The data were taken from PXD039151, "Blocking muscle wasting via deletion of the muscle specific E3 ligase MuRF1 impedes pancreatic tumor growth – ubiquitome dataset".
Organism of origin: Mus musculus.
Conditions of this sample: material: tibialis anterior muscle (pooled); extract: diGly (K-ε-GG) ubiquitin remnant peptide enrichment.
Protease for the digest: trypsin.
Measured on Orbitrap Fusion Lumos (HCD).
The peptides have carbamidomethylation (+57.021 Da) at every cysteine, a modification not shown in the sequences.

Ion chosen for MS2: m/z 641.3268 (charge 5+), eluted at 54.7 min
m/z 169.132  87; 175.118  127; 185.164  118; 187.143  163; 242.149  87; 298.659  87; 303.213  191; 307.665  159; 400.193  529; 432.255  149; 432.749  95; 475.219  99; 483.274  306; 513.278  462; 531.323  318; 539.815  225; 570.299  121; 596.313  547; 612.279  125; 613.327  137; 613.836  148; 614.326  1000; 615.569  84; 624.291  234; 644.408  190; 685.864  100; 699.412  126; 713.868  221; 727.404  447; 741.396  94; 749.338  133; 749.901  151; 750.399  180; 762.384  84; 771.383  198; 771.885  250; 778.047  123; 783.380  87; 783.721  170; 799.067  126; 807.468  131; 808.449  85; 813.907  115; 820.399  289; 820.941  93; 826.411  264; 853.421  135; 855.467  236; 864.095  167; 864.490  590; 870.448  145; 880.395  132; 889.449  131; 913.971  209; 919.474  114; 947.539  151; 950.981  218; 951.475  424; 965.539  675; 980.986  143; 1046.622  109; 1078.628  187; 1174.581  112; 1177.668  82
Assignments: y1 = 175.118, internal LQ = 242.149, b5-H2O++ = 298.659, y2 = 303.213, b5++ = 307.665, b3 = 400.193, y3 = 432.255, y7++ = 432.749, internal PVYD = 475.219, y8++ = 483.274, b4 = 513.278, y4 = 531.323, y9++ = 539.815, b5-H2O = 596.313, y10++ = 613.327, b5 = 614.326, y5 = 644.408, a6 = 699.412, y13++ = 713.868, b6 = 727.404, b12-NH3++ = 741.396, b12++ = 749.901, b12++ iso1 = 750.399, y14-H2O++ = 762.384, y14++ = 771.383, y14++ iso1 = 771.885, y6 = 807.468, b7 = 855.467, y7 = 864.490, y17++ = 950.981, y17++ iso1 = 951.475, y8 = 965.539, y9 = 1078.628, b9 = 1174.581
Possible sequences:
1) RNEITLQW[Dioxidation]TKPVYDGGSM[Oxidation]ITGYIVEKR: 85%
Modified residues: dioxidation on W8 and oxidation on M18
Chemical formula: C141H224N38O45S
Mass error: -4.7 ppm
Share of listed intensity explained: 68%
Backbone bonds with an ion: 20 of 26
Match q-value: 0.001
Protein: Titin (Ttn, A2ASS6)
Residues: 25323-25349
Taxon: Mus musculus
Precursor neutral mass: 3201.598 Da